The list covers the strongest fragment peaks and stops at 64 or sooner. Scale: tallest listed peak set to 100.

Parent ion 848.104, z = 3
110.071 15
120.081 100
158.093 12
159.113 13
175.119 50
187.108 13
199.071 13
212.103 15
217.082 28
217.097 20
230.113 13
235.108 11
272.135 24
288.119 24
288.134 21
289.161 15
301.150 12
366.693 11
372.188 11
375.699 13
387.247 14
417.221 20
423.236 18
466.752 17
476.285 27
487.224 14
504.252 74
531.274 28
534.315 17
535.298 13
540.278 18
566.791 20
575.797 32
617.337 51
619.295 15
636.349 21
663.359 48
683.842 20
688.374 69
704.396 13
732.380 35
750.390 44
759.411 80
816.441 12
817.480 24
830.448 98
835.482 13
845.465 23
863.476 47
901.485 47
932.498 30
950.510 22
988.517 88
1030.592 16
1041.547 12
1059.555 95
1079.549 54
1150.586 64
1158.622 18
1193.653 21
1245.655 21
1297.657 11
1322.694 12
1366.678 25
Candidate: K(itraq4)NFESLSEAFSVASAAAALSQNR (0.98)
PTMs: an iTRAQ 4-plex tag on K1
Molecular formula: C107[13C]3H176N31[15N]O37
Calculated mass: 2541.2945 Da
Explained intensity: 88%
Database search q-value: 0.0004
Protein: Dolichyl-diphosphooligosaccharide--protein glycosyltransferase subunit 2 (Rpn2, Q9DBG6)
Measured neutral mass: 2541.290 Da
Residues whose order the peaks leave open: K1-N2
Matched peaks:
120.081: F immonium
158.093: y1-NH3
159.113: int SV-CO
175.119: y1
187.108: int SV
199.071: int ES-H2O
212.103: int ASA-H2O
217.082: int ES
217.097: int FS-H2O
230.113: int ASA
235.108: int FS
272.135: y2-NH3
288.119: int SEA
289.161: y2
301.150: int ASAA
366.693: b5-H2O^2
375.699: b5^2
387.247: b2
417.221: y3
423.236: b6-H2O^2
466.752: b7-H2O^2
487.224: y4-NH3
504.252: y4
531.274: b8-H2O^2
534.315: b3
540.278: b8^2
566.791: b9-H2O^2
575.797: b9^2
617.337: y5
663.359: b4
683.842: b11-H2O^2
688.374: y6
732.380: y15^2
750.390: b5
759.411: y7
830.448: y8
835.482: a6
845.465: b6-H2O
863.476: b6
901.485: y9
932.498: b7-H2O
950.510: b7
988.517: y10
1041.547: y11-H2O
1059.555: y11
1079.549: b8
1150.586: b9
1158.622: y12
1245.655: y13
1297.657: b10
1366.678: b11-H2O

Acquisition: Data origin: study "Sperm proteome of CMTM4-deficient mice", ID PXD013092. Sample origin: Mus musculus. Sample details: material: sperm; itraq mix: Cmtm4 knockout and wild type. Digestion: trypsin. The instrument in this experiment was Q Exactive.